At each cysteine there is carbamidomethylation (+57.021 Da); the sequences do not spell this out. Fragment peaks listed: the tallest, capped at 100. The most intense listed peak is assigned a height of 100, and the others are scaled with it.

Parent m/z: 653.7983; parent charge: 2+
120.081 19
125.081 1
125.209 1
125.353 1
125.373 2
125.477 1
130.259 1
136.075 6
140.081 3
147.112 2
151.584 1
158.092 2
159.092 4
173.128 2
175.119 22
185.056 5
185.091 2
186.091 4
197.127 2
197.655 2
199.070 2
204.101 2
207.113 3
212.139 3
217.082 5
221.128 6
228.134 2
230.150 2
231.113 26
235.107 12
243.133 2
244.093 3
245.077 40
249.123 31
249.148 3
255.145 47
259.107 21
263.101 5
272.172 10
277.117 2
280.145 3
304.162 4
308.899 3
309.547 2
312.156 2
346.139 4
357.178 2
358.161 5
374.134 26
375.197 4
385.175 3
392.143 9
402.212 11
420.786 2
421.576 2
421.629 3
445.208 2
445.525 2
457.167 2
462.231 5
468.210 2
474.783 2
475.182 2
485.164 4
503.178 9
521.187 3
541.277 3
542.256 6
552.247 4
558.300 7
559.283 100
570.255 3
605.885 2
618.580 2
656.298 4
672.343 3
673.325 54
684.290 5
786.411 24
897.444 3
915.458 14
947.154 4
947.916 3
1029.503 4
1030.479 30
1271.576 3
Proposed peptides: {"EFDELNPSAQ[Deamidated]R": 0.99}
Molecular formula: C55H83N15O22
Precursor error: -1.3 ppm
Bond coverage: 9 of 10
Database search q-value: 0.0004
Taxon: Homo sapiens
Precursor neutral mass: 1305.582 Da
Assigned peaks: 175.119: y1 | 304.162: y2 | 375.197: y3 | 462.231: y4 | 559.283: y5 | 280.145: y5 2+ | 673.325: y6 | 786.411: y7 | 915.458: y8 | 1030.479: y9 | 277.117: b2 | 392.143: b3 | 521.187: b4 | 158.092: y1-NH3 | 445.208: y4-NH3 | 541.277: y5-H2O | 542.256: y5-NH3 | 656.298: y6-NH3 | 897.444: y8-H2O | 259.107: b2-H2O | 374.134: b3-H2O | 503.178: b4-H2O | 249.123: a2 | 185.091: int. PS | 217.082: int. DE-CO | 228.134: int. LN | 235.107: int. FD-CO | 243.133: int. EL | 245.077: int. DE | 263.101: int. FD | 357.178: int. ELN | 358.161: int. DEL | 120.081: imm. F

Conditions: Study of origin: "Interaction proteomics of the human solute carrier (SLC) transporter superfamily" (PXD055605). Derived from Homo sapiens. Doxycycline-induced (1 µg/mL, 24 h) tagged SLC in HEK 293 cells; NP-40 lysis, StrepTactin pulldown, SDS elution, SP3 trypsin/Lys-C digestion, C18 stage-tip; label-free nano-LC-MS/MS on Q Exactive with 50 cm C18 column. Recorded for this sample: strain: HEK 293 Jump In T-REx; material: cells; genotype: overexpression of strep-HA-tagged SLC15A3; treatment: doxycycline induction; dose: 1 µg/mL doxycycline; time: 24 h induction; medium: high-glucose DMEM with 10% FBS; extract: StrepTactin affinity purification. Enzyme: trypsin. MS/MS on Q Exactive, fragmentation by HCD.